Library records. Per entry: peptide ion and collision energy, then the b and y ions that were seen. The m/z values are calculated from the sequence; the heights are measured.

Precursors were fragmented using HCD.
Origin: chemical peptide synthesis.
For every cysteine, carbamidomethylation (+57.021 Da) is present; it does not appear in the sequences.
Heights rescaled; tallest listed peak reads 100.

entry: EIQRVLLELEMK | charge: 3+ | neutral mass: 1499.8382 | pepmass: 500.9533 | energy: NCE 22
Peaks
147.11 / 4.0 <y1+>
243.13 / 10.0 <b2+>
278.15 / 8.0 <y2+>
313.68 / 6.0 <b5++>
370.23 / 5.0 <b6++>
381.71 / 16.0 <y6++>
407.20 / 5.0 <y3+>
426.77 / 4.0 <b7++>
438.25 / 1.0 <y7++>
520.28 / 23.0 <y4+>
565.83 / 13.0 <y9++>
626.36 / 6.0 <b5+>
629.86 / 41.0 <y10++>
649.32 / 54.0 <y5+>
686.41 / 2.0 <y11++>
739.45 / 7.0 <b6+>
762.41 / 100.0 <y6+>
875.49 / 11.0 <y7+>
END

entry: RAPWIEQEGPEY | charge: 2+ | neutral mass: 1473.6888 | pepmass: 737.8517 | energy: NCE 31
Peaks
182.08 / 18.0 <y1+>
228.15 / 36.0 <b2+>
311.12 / 5.0 <y2+>
325.20 / 2.0 <b3+>
377.21 / 4.0 <b6++>
408.18 / 67.0 <y3+>
441.24 / 2.0 <b7++>
465.20 / 34.0 <y4+>
505.76 / 4.0 <b8++>
511.28 / 32.0 <b4+>
534.27 / 12.0 <b9++>
582.79 / 3.0 <b10++>
594.24 / 7.0 <y5+>
624.36 / 71.0 <b5+>
647.31 / 3.0 <b11++>
722.30 / 5.0 <y6+>
753.40 / 50.0 <b6+>
851.34 / 3.0 <y7+>
881.46 / 41.0 <b7+>
964.43 / 1.0 <y8+>
1010.51 / 67.0 <b8+>
1067.53 / 100.0 <b9+>
1247.56 / 5.0 <y10+>
1293.62 / 19.0 <b11+>
END

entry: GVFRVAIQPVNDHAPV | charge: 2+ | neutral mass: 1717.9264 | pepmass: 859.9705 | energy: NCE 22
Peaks
286.18 / 2.0 <y3+>
423.24 / 2.0 <y4+>
652.30 / 2.0 <y6+>
717.39 / 22.0 <b13++>
743.46 / 4.0 <b7+>
752.90 / 100.0 <b14++>
801.43 / 3.0 <b15++>
848.43 / 11.0 <y8+>
871.51 / 13.0 <b8+>
976.48 / 2.0 <y9+>
1067.64 / 2.0 <b10+>
1296.71 / 3.0 <b12+>
1433.76 / 1.0 <b13+>
1504.80 / 2.0 <b14+>
END

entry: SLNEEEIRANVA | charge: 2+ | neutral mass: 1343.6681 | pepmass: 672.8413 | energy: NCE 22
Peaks
189.12 / 22.7 <y2+>
201.12 / 25.0 <b2+>
315.17 / 11.4 <b3+>
444.21 / 20.5 <b4+>
530.30 / 45.5 <y5+>
572.78 / 36.4 <y10++>
578.78 / 63.6 <b10++>
628.32 / 100.0 <b11++>
643.39 / 15.9 <y6+>
772.43 / 31.8 <y7+>
815.38 / 20.5 <b7+>
901.47 / 45.5 <y8+>
1030.52 / 22.7 <y9+>
1144.56 / 25.0 <y10+>
1156.56 / 40.9 <b10+>
END